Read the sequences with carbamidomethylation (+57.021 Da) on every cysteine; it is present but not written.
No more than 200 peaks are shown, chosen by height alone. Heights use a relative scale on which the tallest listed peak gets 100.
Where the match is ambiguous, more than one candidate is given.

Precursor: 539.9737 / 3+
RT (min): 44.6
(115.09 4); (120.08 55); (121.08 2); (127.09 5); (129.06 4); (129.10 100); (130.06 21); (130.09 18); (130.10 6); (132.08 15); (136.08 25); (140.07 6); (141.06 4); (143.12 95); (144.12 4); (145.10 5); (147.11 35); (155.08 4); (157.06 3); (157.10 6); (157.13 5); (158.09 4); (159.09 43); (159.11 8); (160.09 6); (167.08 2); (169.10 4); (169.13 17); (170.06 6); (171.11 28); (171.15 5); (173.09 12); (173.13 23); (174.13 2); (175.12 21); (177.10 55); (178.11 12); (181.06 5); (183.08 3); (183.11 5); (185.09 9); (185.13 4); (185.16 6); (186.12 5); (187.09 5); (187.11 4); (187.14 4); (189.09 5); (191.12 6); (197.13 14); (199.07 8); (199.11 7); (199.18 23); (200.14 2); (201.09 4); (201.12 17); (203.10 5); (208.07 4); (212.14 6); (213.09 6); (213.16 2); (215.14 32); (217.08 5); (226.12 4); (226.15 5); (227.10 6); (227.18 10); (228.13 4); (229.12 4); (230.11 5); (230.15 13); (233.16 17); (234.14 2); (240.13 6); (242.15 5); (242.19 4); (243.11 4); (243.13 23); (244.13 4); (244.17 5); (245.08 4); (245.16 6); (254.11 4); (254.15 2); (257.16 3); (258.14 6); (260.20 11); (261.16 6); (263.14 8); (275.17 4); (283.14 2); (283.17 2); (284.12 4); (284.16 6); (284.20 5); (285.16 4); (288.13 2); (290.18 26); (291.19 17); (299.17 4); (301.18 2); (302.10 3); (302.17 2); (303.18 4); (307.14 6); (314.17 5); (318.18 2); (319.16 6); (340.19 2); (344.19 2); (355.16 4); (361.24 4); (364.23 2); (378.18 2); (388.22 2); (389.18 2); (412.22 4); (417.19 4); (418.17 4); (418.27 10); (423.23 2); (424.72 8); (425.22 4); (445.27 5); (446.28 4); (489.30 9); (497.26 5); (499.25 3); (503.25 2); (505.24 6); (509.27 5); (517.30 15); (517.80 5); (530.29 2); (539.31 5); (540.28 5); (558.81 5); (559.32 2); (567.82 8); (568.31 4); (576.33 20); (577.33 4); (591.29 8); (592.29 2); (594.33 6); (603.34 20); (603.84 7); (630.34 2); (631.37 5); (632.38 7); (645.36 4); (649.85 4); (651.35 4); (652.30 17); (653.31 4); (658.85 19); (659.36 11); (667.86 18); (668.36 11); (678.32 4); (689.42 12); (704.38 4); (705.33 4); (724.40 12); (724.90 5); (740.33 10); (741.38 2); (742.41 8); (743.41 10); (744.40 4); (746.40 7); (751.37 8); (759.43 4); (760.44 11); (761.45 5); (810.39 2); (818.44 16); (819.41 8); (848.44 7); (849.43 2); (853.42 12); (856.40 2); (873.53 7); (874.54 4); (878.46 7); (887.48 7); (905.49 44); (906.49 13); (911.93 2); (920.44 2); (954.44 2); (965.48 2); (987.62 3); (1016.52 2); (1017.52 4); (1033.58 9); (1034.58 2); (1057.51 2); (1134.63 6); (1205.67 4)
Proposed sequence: GIIEATKSELSAGTLK (confidence 0.99)
Monoisotopic mass: 1616.8985 Da
Cleavages seen: 13 of 15
From protein: RAD23 (hRad23, B7FSN5)
Residues: 28-43
Organism: Phaeodactylum tricornutum
Precursor neutral mass: 1616.899 Da
Order taken from the database: G1-I2, S8-E9
Fragment matches: 129.10 y(1)-H2O, 130.09 y(1)-NH3, 130.10 y(1)-H2O isotope, 143.12 a(2), 144.12 a(2) isotope, 147.11 y(1), 171.11 b(2), 201.12 y(4)-NH3++, 230.11 int(AGT), 242.19 y(2)-H2O, 260.20 y(2), 284.20 b(3), 314.17 int(IEA), 361.24 y(3), 388.22 int(ATKS), 418.27 y(4), 489.30 y(5), 558.81 y(11)-H2O++, 559.32 y(11)-H2O++ isotope, 567.82 y(11)++, 576.33 y(6), 577.33 y(6) isotope, 594.33 y(12)-H2O++, 603.34 y(12)++, 603.84 y(12)++ isotope, 658.85 y(13)-H2O++, 659.36 y(13)-H2O++ isotope, 667.86 y(13)++, 668.36 y(13)++ isotope, 689.42 y(7), 724.40 y(14)++, 724.90 y(14)++ isotope, 887.48 y(9)-H2O, 905.49 y(9), 906.49 y(9) isotope, 1033.58 y(10), 1034.58 y(10) isotope, 1134.63 y(11), 1205.67 y(12)

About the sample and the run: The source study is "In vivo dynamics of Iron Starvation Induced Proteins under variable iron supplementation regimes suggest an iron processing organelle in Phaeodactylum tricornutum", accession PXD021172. This one is from Phaeodactylum tricornutum. Conditions of this sample: material: cells. Protease: trypsin. Instrument used: Q Exactive Plus.